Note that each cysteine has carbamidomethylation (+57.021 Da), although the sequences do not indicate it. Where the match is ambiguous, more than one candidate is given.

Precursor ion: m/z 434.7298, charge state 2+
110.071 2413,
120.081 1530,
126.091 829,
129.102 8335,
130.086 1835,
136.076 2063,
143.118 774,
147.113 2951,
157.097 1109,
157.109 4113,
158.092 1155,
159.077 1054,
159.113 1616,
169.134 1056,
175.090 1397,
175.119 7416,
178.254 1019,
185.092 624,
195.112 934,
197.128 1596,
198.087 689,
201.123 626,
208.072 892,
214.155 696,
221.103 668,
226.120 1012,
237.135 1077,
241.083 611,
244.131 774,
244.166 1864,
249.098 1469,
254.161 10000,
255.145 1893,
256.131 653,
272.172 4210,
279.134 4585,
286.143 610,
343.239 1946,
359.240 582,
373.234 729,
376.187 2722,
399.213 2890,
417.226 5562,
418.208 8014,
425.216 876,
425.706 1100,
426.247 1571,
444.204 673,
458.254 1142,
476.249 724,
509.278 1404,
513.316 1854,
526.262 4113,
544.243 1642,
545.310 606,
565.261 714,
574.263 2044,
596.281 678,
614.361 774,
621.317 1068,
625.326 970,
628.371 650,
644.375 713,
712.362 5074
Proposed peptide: GVSVTYSR
Reliability: 0.98
Runners-up: none in contention
Molecular formula: C37H61N11O13
Precursor error: +0.0 ppm
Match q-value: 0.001
Precursor neutral mass: 867.445 Da
Cleavage: one end was not made by the enzyme
Order not shown by the fragments: G1-V2, Y6-S7
Fragment assignments: a2 129.102 | imm(Y) 136.076 | b2 157.097 | y1-H2O 157.109 | y1-NH3 158.092 | y1 175.119 | b3-H2O 226.120 | b3 244.131 | y3 425.216 | y4 526.262 | y5 625.326 | y6 712.362

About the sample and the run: Sample from Moorella thermoacetica ATCC 39073. The digesting enzyme was trypsin. Mass spectrometer Orbitrap Fusion Lumos, fragmentation HCD.